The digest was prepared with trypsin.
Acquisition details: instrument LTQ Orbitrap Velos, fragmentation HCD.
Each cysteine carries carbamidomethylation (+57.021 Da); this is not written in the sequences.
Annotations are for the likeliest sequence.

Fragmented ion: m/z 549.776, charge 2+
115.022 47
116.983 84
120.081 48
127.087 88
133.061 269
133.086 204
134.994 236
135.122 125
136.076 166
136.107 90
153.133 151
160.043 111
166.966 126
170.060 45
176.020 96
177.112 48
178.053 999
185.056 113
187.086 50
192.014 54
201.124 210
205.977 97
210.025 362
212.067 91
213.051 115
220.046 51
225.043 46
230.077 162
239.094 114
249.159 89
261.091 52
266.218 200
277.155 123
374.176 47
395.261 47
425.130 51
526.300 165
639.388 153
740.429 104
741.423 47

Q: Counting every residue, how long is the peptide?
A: A total of 9 residues.

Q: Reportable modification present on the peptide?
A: Yes, it has a heavy SILAC label on K9.

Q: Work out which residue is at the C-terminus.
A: It is lysine (K).

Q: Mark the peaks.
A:
y1 +K(+6.02) 153.133
y2 +L 266.218
y3 +E 395.261
y4 +M 526.300
y5 +L 639.388
y6 +T 740.429
b2 +DN 230.077
y1-H2O 135.122
y1-NH3 136.107
b2-H2O 212.067
b2-NH3 213.051
internal LME 374.176

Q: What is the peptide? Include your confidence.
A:
1. DNETLMELK(+6.02), 99%

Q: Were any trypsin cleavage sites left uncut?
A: No, none.

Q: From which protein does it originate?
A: Tropomodulin-3 (Tmod3, Q9JHJ0), residues 281 to 289.